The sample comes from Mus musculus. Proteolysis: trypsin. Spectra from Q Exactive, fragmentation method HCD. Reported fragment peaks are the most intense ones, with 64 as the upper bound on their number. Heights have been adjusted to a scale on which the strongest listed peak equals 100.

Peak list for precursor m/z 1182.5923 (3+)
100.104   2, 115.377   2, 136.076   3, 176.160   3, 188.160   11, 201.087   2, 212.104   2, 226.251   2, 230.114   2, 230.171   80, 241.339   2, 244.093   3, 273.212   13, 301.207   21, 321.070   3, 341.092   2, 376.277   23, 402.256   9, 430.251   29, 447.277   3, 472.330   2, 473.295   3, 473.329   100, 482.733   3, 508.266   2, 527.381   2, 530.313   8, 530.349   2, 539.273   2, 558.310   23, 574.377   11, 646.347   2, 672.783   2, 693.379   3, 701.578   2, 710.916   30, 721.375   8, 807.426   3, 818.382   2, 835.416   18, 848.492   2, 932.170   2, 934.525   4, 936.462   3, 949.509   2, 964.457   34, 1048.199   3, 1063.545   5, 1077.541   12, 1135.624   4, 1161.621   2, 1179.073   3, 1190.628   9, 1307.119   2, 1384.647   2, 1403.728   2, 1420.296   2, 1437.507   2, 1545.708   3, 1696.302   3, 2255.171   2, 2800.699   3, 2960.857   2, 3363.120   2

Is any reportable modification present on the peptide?
Yes. The peptide carries the following: a TMT 6/10/11-plex tag on the N-terminus, carbamidomethylation on C11, carbamidomethylation on C12, a TMT 6/10/11-plex tag on K17, carbamidomethylation on C20 and a TMT 6/10/11-plex tag on K24.

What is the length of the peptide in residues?
Residues: 24.

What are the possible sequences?
[TMT6plex]-AEQYNEILTQC[Carbamidomethyl]C[Carbamidomethyl]AEADK[TMT6plex]ESC[Carbamidomethyl]LTPK[TMT6plex], confident

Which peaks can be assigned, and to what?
[(473.329, "y2"), (230.171, "whole tag"), (964.457, "b6"), (710.916, "y8²⁺"), (430.251, "b2"), (376.277, "y1"), (558.310, "b3"), (301.207, "b1"), (835.416, "b5"), (273.212, "a1"), (1077.541, "b7"), (574.377, "y3"), (402.256, "a2"), (1190.628, "b8"), (530.313, "a3"), (721.375, "b4"), (934.525, "y6"), (936.462, "a6"), (693.379, "a4"), (136.076, "immonium Y"), (807.426, "a5"), (473.295, "int(DK[TMT6plex])"), (321.070, "int(C[Carbamidomethyl]C[Carbamidomethyl])"), (244.093, "int(NE)"), (201.087, "int(AE)"), (230.114, "int(TQ)"), (818.382, "b5-NH3"), (212.104, "int(TQ-H2O)")]

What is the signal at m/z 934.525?
It is y6 at m/z 934.525: the last 6 residues (SCLTPK), charge 1+.